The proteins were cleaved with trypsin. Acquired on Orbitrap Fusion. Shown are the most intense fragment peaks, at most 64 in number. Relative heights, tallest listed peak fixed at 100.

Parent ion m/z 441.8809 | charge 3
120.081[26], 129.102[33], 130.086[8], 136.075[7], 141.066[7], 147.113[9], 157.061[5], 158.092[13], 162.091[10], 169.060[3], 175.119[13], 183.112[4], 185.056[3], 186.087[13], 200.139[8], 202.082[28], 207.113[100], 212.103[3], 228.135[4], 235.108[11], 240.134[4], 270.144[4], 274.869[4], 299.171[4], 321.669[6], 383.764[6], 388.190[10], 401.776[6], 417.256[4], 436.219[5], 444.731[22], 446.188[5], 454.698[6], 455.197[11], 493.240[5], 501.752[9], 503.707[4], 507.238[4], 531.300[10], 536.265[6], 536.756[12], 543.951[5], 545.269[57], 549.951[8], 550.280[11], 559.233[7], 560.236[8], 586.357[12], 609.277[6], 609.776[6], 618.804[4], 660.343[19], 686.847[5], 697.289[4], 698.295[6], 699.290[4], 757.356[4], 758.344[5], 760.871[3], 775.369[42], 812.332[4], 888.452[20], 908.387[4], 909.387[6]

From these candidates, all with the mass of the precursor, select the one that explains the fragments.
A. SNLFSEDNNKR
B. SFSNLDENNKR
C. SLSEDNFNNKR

B
Matching the b and y ions to the spectrum gives 7 for A, 12 for B and 4 for C.

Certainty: high, 99%
Matched peaks:
207.11	a2+
545.27	y9++
775.37	y6+
202.08	internal SN
120.08	immonium F
444.73	y7++
888.45	y7+
660.34	y5+
158.09	y1-NH3+
175.12	y1+
536.76	y9-NH3++
235.11	b2+
531.30	y4+
388.19	y6++
501.75	y8++
200.14	internal NL-CO
536.27	y9-H2O++
321.67	y5-H2O++
493.24	y8-NH3++
436.22	y7-NH3++
758.34	y6-NH3+
757.36	y6-H2O+
417.26	y3+
228.14	internal NL
618.80	y10++